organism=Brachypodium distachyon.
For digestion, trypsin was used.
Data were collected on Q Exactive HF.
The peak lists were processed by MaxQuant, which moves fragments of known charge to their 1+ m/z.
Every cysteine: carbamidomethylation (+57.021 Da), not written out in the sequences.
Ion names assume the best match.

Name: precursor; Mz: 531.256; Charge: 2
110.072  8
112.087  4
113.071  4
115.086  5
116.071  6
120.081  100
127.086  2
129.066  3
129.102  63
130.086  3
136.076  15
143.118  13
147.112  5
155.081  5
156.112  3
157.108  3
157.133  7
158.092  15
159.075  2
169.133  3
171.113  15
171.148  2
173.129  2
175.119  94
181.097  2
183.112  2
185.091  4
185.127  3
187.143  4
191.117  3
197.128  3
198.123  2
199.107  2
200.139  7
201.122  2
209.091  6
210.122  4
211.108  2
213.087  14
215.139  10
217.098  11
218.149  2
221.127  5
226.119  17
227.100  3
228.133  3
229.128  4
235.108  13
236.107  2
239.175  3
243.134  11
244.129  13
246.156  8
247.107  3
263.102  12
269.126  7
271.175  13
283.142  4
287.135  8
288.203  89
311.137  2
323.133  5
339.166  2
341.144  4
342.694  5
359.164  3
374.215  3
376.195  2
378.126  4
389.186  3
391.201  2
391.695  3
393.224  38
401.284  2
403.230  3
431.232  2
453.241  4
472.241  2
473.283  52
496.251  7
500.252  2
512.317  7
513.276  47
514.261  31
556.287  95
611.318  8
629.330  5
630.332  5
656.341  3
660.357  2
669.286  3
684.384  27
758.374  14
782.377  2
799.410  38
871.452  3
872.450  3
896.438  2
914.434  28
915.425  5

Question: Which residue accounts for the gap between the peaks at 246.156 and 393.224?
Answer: The step is 147.068; phenylalanine (F) has residue mass 147.068 and matches it.

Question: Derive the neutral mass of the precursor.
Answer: 1060.497 Da, found by subtracting 1.00728 from the m/z and multiplying the difference by 2.

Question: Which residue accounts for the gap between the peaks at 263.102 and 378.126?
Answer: Peak-to-peak difference 115.024; matches aspartate (D), residue mass 115.027.

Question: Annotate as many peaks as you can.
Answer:
- 175.12: y1 +R
- 246.16: y2 +A
- 393.22: y3 +F
- 556.29: y4 +Y
- 684.38: y5 +K
- 342.69: y5^2+
- 799.41: y6 +D
- 914.43: y7 +D
- 263.10: b2 +FD
- 378.13: b3 +D
- 669.29: b5 +KY
- 157.11: y1-18
- 158.09: y1-17
- 229.13: y2-17
- 376.20: y3-17
- 782.38: y6-17
- 391.20: y6-18^2+
- 391.70: y6-17^2+
- 235.11: a2
- 244.13: int DK
- 283.14: int YF-28
- 311.14: int YF
- 112.09: imm(R-17)
- 120.08: imm(F)
- 136.08: imm(Y)

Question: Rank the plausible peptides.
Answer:
* FDDKYFAR [0.99]

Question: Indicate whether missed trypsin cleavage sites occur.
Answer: The count is 1, after K4.

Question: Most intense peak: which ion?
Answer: The m/z 120.081 peak is imm(F), meaning the immonium ion of phenylalanine.